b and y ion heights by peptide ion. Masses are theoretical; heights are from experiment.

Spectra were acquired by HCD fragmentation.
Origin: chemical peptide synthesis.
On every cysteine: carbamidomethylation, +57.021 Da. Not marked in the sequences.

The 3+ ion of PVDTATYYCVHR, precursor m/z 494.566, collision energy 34
```
156.593: 0.05 = y2++
175.119: 0.52 = y1
197.128: 0.23 = b2
206.127: 0.02 = y3++
286.142: 0.13 = y4++
312.155: 0.22 = b3
312.178: 0.24 = y2
367.674: 0.15 = y5++
411.246: 0.45 = y3
413.203: 0.17 = b4
449.205: 0.11 = y6++
484.240: 0.15 = b5
499.729: 0.10 = y7++
535.248: 0.08 = y8++
571.277: 1.00 = y4
585.288: 0.17 = b6
585.772: 0.04 = y9++
643.285: 0.06 = y10++
692.819: 0.02 = y11++
734.340: 0.73 = y5
748.351: 0.06 = b7
897.404: 0.32 = y6
998.451: 0.21 = y7
1069.488: 0.08 = y8
```

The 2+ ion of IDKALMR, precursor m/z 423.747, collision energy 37
```
175.119: 1.00 = y1
229.118: 0.02 = b2
306.159: 0.07 = y2
367.205: 0.03 = y6++
419.243: 0.19 = y3
428.250: 0.03 = b4
490.281: 0.55 = y4
618.376: 0.28 = y5
733.403: 0.31 = y6
```

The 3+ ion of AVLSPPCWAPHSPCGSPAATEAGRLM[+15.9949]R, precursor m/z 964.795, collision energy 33
```
171.113: 1.00 = b2
175.119: 0.25 = y1
284.197: 0.57 = b3
322.154: 0.07 = y2
360.203: 0.09 = y6++
371.229: 0.28 = b4
594.811: 0.08 = y11++
795.380: 0.24 = y15++
809.369: 0.31 = b15++
838.896: 0.21 = y16++
907.425: 0.09 = y17++
955.952: 0.74 = y18++
991.470: 0.20 = y19++
1084.510: 0.09 = y20++
1213.052: 0.17 = y22++
1261.578: 0.19 = y23++
```

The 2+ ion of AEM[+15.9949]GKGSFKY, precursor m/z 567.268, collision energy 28
```
182.081: 0.34 = y1
201.087: 0.84 = b2
310.176: 0.47 = y2
348.122: 0.30 = b3
405.144: 0.06 = b4
457.245: 0.07 = y3
467.229: 1.00 = y8++
476.731: 0.96 = b9++
531.750: 0.40 = y9++
533.239: 0.11 = b5
544.277: 0.14 = y4
590.260: 0.07 = b6
601.298: 0.32 = y5
677.292: 0.18 = b7
729.393: 0.07 = y6
786.414: 0.54 = y7
824.361: 0.77 = b8
933.450: 0.48 = y8
952.456: 0.19 = b9
```

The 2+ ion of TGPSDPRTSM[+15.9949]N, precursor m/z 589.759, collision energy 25
```
133.061: 0.02 = y1
159.076: 0.03 = b2
256.129: 0.02 = b3
280.096: 0.02 = y2
343.161: 0.02 = b4
367.128: 0.01 = y3
458.188: 0.21 = b5
468.176: 0.01 = y4
510.724: 1.00 = y9++
523.732: 0.06 = b10++
539.235: 0.18 = y10++
624.277: 0.01 = y5
711.342: 0.01 = b7
721.330: 0.44 = y6
812.390: 0.01 = b8
836.357: 0.07 = y7
899.422: 0.01 = b9
923.389: 0.06 = y8
1020.441: 0.04 = y9
1046.457: 0.02 = b10
1077.463: 0.01 = y10
```

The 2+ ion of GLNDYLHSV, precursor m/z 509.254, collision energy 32
```
118.086: 0.06 = y1
171.113: 0.40 = b2
205.118: 0.15 = y2
342.177: 1.00 = y3
400.183: 0.11 = b4
455.261: 0.34 = y4
618.325: 0.31 = y5
733.352: 0.29 = y6
847.394: 0.74 = y7
```

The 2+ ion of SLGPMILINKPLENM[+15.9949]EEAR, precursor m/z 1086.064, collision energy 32
```
175.119: 0.09 = y1
246.156: 0.10 = y2
375.199: 0.08 = y3
486.238: 0.19 = b5
599.322: 0.31 = b6
712.406: 0.28 = b7
957.495: 0.11 = y16++
986.006: 0.39 = y17++
1104.499: 1.00 = y9
1232.594: 0.19 = y10
1346.637: 0.48 = y11
1459.721: 0.24 = y12
1572.805: 0.11 = y13
```

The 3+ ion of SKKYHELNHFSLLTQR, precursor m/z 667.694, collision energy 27
```
175.119: 0.08 = y1
216.134: 0.33 = b2
303.178: 0.02 = y2
344.229: 0.11 = b3
404.225: 0.13 = y3
432.751: 0.03 = y7++
500.764: 0.06 = b8++
501.280: 0.26 = y8++
507.293: 0.12 = b4
517.309: 0.17 = y4
558.301: 0.10 = y9++
569.294: 0.56 = b9++
614.844: 0.09 = y10++
630.393: 0.17 = y5
642.828: 0.70 = b10++
644.352: 0.11 = b5
679.365: 0.19 = y11++
686.344: 0.18 = b11++
717.425: 1.00 = y6
742.886: 0.12 = b12++
747.894: 0.54 = y12++
773.394: 0.07 = b6
799.428: 0.10 = b13++
829.426: 0.73 = y13++
864.494: 0.51 = y7
886.478: 0.07 = b7
893.473: 0.79 = y14++
1000.521: 0.09 = b8
1001.553: 0.10 = y8
1115.596: 0.02 = y9
1137.580: 0.05 = b9
```

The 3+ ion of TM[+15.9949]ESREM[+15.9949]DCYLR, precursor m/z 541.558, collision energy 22
```
175.119: 0.02 = y1
249.090: 0.17 = b2
288.203: 0.01 = y2
311.137: 0.01 = b5++
375.658: 0.01 = b6++
378.133: 0.04 = b3
437.183: 0.01 = y6++
449.176: 0.03 = b7++
451.266: 0.02 = y3
465.165: 0.01 = b4
501.705: 0.01 = y7++
506.689: 0.03 = b8++
579.755: 0.03 = y8++
586.704: 0.01 = b9++
611.297: 0.04 = y4
623.271: 0.21 = y9++
687.792: 1.00 = y10++
724.778: 0.01 = b11++
726.324: 0.02 = y5
761.310: 0.16 = y11++
873.359: 0.01 = y6
1002.402: 0.01 = y7
```

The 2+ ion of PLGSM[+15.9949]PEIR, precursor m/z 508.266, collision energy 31
```
175.119: 0.12 = y1
211.144: 0.44 = b2
268.166: 0.10 = b3
288.203: 0.21 = y2
355.198: 0.04 = b4
459.739: 0.13 = y8++
502.233: 0.06 = b5
514.298: 0.33 = y4
661.334: 0.08 = y5
728.328: 0.05 = b7
748.366: 0.10 = y6
805.387: 1.00 = y7
918.471: 0.35 = y8
```

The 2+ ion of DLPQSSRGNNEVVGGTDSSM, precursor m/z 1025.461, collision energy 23
```
150.058: 0.01 = y1
229.118: 0.01 = b2
237.090: 0.03 = y2
324.122: 0.03 = y3
439.149: 0.03 = y4
454.230: 0.02 = b4
540.197: 0.04 = y5
541.262: 0.01 = b5
597.218: 0.07 = y6
599.776: 0.01 = b11++
649.310: 0.03 = b12++
654.240: 0.48 = y7
698.844: 0.03 = b13++
727.355: 0.01 = b14++
753.308: 0.30 = y8
755.866: 0.01 = b15++
784.395: 0.05 = b7
806.390: 0.04 = b16++
852.377: 0.08 = y9
863.903: 0.06 = b17++
907.419: 0.09 = b18++
911.405: 1.00 = y18++
950.935: 0.05 = b19++
955.459: 0.04 = b9
967.947: 0.03 = y19++
981.419: 0.02 = y10
1069.502: 0.05 = b10
1095.462: 0.01 = y11
1198.545: 0.07 = b11
1297.613: 0.20 = b12
1396.682: 0.25 = b13
1453.703: 0.03 = b14
1510.724: 0.02 = b15
```